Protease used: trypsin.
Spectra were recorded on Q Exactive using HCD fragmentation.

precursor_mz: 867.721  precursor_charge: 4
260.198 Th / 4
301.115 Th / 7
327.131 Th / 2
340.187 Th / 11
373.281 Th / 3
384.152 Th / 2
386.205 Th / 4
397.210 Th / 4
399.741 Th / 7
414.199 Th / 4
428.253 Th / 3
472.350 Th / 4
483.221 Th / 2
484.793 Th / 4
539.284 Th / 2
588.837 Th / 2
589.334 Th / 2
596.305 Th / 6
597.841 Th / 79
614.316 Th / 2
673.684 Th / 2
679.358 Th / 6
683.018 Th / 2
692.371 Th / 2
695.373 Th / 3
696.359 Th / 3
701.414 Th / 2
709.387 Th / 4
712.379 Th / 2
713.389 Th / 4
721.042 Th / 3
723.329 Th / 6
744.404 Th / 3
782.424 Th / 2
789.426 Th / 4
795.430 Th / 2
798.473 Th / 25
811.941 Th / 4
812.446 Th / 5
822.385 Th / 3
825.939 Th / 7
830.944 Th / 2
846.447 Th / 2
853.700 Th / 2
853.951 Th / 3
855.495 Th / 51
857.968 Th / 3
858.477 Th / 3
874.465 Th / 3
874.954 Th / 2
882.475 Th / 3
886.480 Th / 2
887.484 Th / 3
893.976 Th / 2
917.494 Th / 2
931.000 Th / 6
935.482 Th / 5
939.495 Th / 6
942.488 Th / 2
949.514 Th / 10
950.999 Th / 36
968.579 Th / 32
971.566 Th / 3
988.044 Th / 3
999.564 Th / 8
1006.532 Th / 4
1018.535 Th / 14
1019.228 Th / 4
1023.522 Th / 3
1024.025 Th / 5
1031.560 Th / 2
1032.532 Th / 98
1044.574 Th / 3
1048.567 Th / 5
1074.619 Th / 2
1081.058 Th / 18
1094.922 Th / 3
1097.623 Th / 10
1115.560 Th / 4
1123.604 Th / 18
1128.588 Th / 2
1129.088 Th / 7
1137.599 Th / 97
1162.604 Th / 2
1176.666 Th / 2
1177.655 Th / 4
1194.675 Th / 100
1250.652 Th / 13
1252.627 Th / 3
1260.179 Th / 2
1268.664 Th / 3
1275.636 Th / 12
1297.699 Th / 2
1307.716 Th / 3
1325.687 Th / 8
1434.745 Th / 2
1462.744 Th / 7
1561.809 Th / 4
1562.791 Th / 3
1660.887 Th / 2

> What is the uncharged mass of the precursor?
It is 3466.855 Da, since (m/z − 1.00728) × 4 gives that value.

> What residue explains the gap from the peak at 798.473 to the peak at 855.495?
Observed difference: 57.022. Matching residue: glycine (G). Residue mass: 57.021.

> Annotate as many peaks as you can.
{"y2 +LK": 260.20, "y3 +L": 373.28, "y4 +V": 472.35, "y6 +ND": 701.41, "y7 +P": 798.47, "y7^2": 399.74, "y8 +G": 855.50, "y8^2": 428.25, "y9 +L": 968.58, "y9^2": 484.79, "y10 +E": 1097.62, "y11 +P": 1194.68, "y11^2": 597.84, "y23^2": 1260.18, "b3 +GEN": 301.12, "b4 +L": 414.20, "b6 +SL": 614.32, "b7 +V": 713.39, "b8 +V": 812.45, "b9 +H": 949.51, "b10 +G": 1006.53, "b13 +PGD": 1275.64, "b17^2": 893.98, "b18^2 +N": 951.00, "b19^2 +Y": 1032.53, "b20^2 +P": 1081.06, "b20^3": 721.04, "b21^2 +I": 1137.60, "b23^2 +PE": 1250.65, "y11-H2O": 1176.67, "y11-NH3": 1177.66, "y11-H2O^2": 588.84, "b5-H2O": 483.22, "b6-H2O": 596.31, "b7-H2O": 695.37, "b7-NH3": 696.36, "b8-NH3": 795.43, "b18-NH3^2": 942.49, "b19-H2O^2": 1023.52, "b19-NH3^2": 1024.03, "b21-H2O^2": 1128.59, "b21-NH3^2": 1129.09, "a4": 386.21, "internal PND": 327.13, "internal IPE": 340.19, "internal GPND": 384.15, "internal PELG": 397.21, "internal PNDVL": 539.28, "y11-H2O^2 isotope": 589.33}

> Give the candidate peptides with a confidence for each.
GENLSLVVHGPGDIRLENYPIPELGPNDVLLK - 0.99

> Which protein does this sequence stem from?
Sorbitol dehydrogenase (Sord, Q64442), residues 7 to 38.

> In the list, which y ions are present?
y2, y3, y4, y6, y7, y8, y9, y10, y11 and y23.